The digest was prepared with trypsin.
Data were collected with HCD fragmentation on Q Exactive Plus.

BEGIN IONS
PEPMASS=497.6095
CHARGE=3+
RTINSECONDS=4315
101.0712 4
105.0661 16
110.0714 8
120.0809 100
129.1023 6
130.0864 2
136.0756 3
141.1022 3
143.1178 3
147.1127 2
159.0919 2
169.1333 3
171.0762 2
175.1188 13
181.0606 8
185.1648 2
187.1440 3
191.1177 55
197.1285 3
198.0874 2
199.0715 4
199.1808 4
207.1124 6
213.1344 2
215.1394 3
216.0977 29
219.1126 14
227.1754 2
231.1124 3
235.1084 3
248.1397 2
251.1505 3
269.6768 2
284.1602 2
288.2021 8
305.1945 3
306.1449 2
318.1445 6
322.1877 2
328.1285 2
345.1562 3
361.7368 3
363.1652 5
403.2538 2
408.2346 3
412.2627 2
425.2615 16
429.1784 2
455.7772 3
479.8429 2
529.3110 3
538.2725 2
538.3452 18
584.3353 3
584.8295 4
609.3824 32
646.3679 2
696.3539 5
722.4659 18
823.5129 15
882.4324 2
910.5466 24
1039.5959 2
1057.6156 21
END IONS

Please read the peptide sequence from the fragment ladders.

The precursor ion at m/z 497.6095 carries charge 3+, so its neutral mass is 1489.807 Da.

y series, C-terminal residue first, counted from water plus a proton (19.018):
y1 175.1188: +156.1010 = R
y2 288.2021: +113.0833 = L/I
y3 425.2615: +137.0594 = H
y4 538.3452: +113.0837 = L/I
y5 609.3824: +71.0372 = A
y6 722.4659: +113.0835 = L/I
y7 823.5129: +101.0470 = T
y8 910.5466: +87.0337 = S
y9 1057.6156: +147.0690 = F
The whole peptide (MH+) lies 433.20 above the last y ion, matching unidentified residues

b series, read from the N-terminus, beginning at a proton (1.007):
b2 219.1126: +218.1053 = possibly A + F
b3 306.1449: +87.0323 = S
b? 882.4324: +576.2875 = unidentified residues

b 306.1449 plus y 1057.6156 differs from the neutral mass plus two protons by 128.06 = Q

The steps fix <gap 218.1053>SQFSTLALHLR, where a mass stands for residues that they leave open. Each L may be isoleucine.

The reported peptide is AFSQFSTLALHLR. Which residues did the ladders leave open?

- AF: calculated 218.106, observed 218.1053
Whole peptide: calculated 1489.804 Da, measured 1489.807.

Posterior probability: 99%
Assigned peaks: 101.0712 = immonium Q, 110.0714 = immonium H, 120.0809 = immonium F, 175.1188 = y1, 187.1440 = internal-TL-CO, 191.1177 = a2, 197.1285 = internal-TL-H2O, 198.0874 = internal-SQ-H2O, 207.1124 = internal-FS-CO, 213.1344 = y3 2+, 215.1394 = internal-TL, 216.0977 = internal-SQ, 219.1126 = b2, 235.1084 = internal-FS, 251.1505 = internal-LH, 269.6768 = y4 2+, 288.2021 = y2, 305.1945 = y5 2+, 306.1449 = b3, 322.1877 = internal-ALH, 345.1562 = internal-FSQ-H2O, 361.7368 = y6 2+, 363.1652 = internal-FSQ, 403.2538 = y7-H2O 2+, 408.2346 = y3-NH3, 412.2627 = y7 2+, 425.2615 = y3, 455.7772 = y8 2+, 529.3110 = y9 2+, 538.3452 = y4, 584.3353 = y10-H2O 2+, 584.8295 = y10-NH3 2+, 609.3824 = y5, 722.4659 = y6, 823.5129 = y7, 882.4324 = b8, 910.5466 = y8, 1039.5959 = y9-H2O, 1057.6156 = y9